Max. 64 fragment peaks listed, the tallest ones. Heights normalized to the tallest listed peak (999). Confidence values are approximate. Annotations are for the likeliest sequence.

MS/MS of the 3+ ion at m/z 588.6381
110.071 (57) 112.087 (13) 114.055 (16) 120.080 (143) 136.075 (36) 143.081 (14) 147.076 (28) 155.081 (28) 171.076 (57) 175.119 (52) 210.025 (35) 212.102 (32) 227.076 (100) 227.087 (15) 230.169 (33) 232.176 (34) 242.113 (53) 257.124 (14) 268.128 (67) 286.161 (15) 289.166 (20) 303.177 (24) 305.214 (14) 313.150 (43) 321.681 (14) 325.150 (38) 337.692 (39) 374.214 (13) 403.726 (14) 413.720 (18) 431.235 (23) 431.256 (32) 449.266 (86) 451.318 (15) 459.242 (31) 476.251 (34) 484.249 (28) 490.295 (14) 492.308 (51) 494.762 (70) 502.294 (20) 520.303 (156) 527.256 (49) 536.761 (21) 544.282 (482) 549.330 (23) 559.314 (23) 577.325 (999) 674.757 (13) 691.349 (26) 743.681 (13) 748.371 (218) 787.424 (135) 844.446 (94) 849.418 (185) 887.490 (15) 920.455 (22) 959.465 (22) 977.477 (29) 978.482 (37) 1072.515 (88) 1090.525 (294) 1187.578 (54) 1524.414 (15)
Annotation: nothing assigned
Sequence: none found

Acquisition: The sample originates from Rattus norvegicus. Experimental condition: material: primary neurons. Enzyme: trypsin. MS instrument: Orbitrap Exploris 480. Fragment peaks have been charge-reduced to 1+ wherever their charge could be determined.